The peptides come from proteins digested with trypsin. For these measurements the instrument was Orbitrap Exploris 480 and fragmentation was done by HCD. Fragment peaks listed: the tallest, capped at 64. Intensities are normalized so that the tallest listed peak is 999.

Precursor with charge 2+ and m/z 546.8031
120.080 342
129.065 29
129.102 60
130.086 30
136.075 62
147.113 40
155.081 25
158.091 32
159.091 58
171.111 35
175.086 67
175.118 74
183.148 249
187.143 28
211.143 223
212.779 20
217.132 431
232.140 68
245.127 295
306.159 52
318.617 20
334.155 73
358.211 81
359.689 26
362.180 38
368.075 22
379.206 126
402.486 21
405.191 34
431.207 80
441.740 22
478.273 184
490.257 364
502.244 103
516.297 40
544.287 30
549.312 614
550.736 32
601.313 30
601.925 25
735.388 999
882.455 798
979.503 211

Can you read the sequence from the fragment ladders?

A precursor at m/z 546.8031 with charge 2+ means a neutral mass of 1091.592 Da.

y fragments, read from the C-terminus, starting with one water and one proton (19.018):
y1 175.118: +156.100 = R
y2 232.140: +57.022 = G
y3 379.206: +147.066 = F
y4 478.273: +99.067 = V
y5 549.312: +71.039 = A
y6 735.388: +186.076 = W
y7 882.455: +147.067 = F
y8 979.503: +97.048 = P
From the last y ion to the intact peptide (MH+): 113.10 = L/I

Reading the b ions from the N-terminus, with a proton (1.007) as the start:
b2 211.143: +210.136 = a gap (could be L/I + P, in either order)
b3 358.211: +147.068 = F
b4 544.287: +186.076 = W

For the matched peptide, LPFWAVFGR, the calculated mass is 1091.592 Da. The ladders do not distinguish L from I.

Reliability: high
Peak labels:
  120.080 Imm-F
  158.091 y1-NH3
  159.091 Imm-W
  171.111 internal AV
  175.118 y1
  183.148 a2
  211.143 b2
  217.132 internal PF-CO
  232.140 y2
  245.127 internal PF
  306.159 internal FW-CO
  334.155 internal FW
  358.211 b3
  359.689 y6-NH3^2+
  362.180 y3-NH3
  379.206 y3
  405.191 internal FWA
  431.207 internal PFW
  478.273 y4
  490.257 y8^2+
  502.244 internal PFWA
  516.297 a4
  544.287 b4
  549.312 y5
  601.313 internal PFWAV
  735.388 y6
  882.455 y7
  979.503 y8